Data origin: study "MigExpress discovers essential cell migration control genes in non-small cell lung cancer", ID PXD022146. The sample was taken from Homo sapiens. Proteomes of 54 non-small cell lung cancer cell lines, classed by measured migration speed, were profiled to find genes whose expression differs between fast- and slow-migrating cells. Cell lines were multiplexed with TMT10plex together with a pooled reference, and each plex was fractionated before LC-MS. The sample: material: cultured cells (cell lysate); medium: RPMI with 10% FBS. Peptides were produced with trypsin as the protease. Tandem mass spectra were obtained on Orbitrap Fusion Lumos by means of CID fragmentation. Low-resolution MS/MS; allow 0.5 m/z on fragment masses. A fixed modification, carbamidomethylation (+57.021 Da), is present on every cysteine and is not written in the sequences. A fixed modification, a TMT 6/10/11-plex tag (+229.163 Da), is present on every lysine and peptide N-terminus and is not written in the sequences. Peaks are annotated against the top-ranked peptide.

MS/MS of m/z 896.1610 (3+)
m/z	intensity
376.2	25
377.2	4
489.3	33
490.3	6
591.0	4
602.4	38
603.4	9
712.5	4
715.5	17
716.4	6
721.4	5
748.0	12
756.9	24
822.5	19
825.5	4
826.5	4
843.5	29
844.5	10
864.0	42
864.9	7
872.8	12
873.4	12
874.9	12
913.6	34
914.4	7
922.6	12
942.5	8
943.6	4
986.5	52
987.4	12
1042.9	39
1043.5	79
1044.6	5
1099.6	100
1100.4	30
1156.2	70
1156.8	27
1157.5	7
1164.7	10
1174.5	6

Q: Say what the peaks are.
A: 376.2 y(1) +K | 489.3 y(2) +L | 602.4 y(3) +L | 715.5 y(4) +I | 843.5 y(5) +Q | 942.5 y(6) +V | 1174.5 y(8) +MT | 874.9 y(13)^2 | 591.0 b(9)^2 | 721.4 b(11)^2 +CT | 756.9 b(12)^2 +A | 822.5 b(13)^2 +M | 872.8 b(14)^2 +T | 922.6 b(15)^2 +V | 986.5 b(16)^2 +Q | 1042.9 b(17)^2 +I | 1099.6 b(18)^2 +L | 1156.2 b(19)^2 +L | 825.5 y(5)-H2O | 712.5 b(11)-H2O^2 | 748.0 b(12)-H2O^2 | 864.0 b(14)-H2O^2 | 913.6 b(15)-H2O^2 | 377.2 y(1) 13C | 490.3 y(2) 13C | 603.4 y(3) 13C | 716.4 y(4) 13C | 844.5 y(5) 13C | 943.6 y(6) 13C

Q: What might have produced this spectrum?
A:
* ALHQGDSLECTAMTVQILLK (high)

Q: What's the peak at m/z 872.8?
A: At m/z 872.8: b(14)^2, corresponding to the first 14 residues (ALHQGDSLECTAMT), charge 2+.

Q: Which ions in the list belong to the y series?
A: y1, y2, y3, y4, y5, y6, y8 and y13.